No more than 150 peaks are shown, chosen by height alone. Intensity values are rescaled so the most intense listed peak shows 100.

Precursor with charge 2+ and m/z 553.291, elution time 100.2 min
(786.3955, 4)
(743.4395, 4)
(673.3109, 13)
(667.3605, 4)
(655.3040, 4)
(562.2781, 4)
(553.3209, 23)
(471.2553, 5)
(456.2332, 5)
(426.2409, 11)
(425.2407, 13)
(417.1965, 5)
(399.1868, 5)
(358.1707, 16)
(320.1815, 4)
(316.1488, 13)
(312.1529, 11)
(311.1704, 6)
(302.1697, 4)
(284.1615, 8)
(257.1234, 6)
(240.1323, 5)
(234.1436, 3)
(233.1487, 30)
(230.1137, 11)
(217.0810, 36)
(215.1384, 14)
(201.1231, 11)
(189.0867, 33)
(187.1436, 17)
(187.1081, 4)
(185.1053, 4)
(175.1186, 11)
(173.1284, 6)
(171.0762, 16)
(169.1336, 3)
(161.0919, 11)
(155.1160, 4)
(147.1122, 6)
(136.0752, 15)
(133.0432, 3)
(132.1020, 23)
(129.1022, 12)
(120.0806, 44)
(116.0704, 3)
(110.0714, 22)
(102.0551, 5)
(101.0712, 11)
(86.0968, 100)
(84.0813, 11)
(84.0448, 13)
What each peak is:
- 84.0448: imm Q-NH3
- 86.0968: imm L/I
- 101.0712: imm Q
- 132.1020: y1
- 173.1284: int. VT-CO
- 189.0867: a2
- 201.1231: int. VT
- 215.1384: y2-H2O
- 217.0810: b2
- 230.1137: int. TQ
- 233.1487: y2
- 257.1234: int. QQ
- 302.1697: y3-H2O
- 316.1488: b3
- 320.1815: y3
- 358.1707: int. TQQ
- 399.1868: b4-H2O
- 417.1965: b4
- 471.2553: int. TQQL
- 655.3040: b6-H2O
- 673.3109: b6
- 786.3955: b7
Leading candidate: TDVTQQLSTL
Estimated confidence: 0.99
Modified residues: none
Calculated mass: 1104.5663 Da
Intensity explained: 56%
Cleavages seen: 7 of 9
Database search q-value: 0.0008
Termini: one end was not made by the enzyme
Order taken from the database: T1-D2

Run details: Digest: trypsin. Tandem mass spectra were obtained on Q Exactive Plus.